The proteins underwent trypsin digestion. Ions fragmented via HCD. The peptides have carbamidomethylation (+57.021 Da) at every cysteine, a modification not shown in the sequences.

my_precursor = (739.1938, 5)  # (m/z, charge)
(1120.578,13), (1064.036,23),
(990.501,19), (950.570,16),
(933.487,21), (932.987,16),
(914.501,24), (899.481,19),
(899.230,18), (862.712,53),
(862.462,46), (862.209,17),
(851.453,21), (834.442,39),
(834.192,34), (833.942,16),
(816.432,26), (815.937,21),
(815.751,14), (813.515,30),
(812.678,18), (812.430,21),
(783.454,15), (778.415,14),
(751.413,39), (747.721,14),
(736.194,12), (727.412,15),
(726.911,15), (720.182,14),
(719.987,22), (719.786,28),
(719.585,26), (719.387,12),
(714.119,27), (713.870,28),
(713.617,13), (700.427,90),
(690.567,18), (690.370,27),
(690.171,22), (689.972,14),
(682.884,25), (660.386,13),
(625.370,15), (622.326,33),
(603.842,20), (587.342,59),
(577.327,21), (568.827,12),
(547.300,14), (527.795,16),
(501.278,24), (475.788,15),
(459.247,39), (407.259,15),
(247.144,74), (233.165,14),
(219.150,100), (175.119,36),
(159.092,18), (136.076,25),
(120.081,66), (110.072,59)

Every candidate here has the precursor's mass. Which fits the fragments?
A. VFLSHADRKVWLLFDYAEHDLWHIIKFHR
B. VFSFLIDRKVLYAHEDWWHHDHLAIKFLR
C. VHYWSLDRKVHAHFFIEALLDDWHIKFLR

A; VFLSHADRKVWLLFDYAEHDLWHIIKFHR. b and y ions matched in the spectrum: 26 for A, 3 for B and 3 for C.

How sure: 99%
What each peak is:
175.12	y1+
459.25	y3+
587.34	y4+
700.43	y5+
813.52	y6+
407.26	y6++
950.57	y7+
475.79	y7++
568.83	y8++
625.37	y9++
682.88	y10++
751.41	y11++
501.28	y11+++
815.94	y12++
851.45	y13++
932.99	y14++
622.33	y14+++
990.50	y15++
1064.04	y16++
1120.58	y17++
689.97	y27^5
719.39	y28^5
247.14	b2+
527.80	b9++
577.33	b10++
726.91	b12++
783.45	b13++
914.50	b15++
219.15	a2+
110.07	immonium H
120.08	immonium F
136.08	immonium Y
159.09	immonium W
690.17	y27^5 iso1
690.37	y27^5 iso2
690.57	y27^5 iso3
719.59	y28^5 iso1
719.79	y28^5 iso2
719.99	y28^5 iso3
727.41	b12++ iso1
816.43	y12++ iso1
933.49	y14++ iso1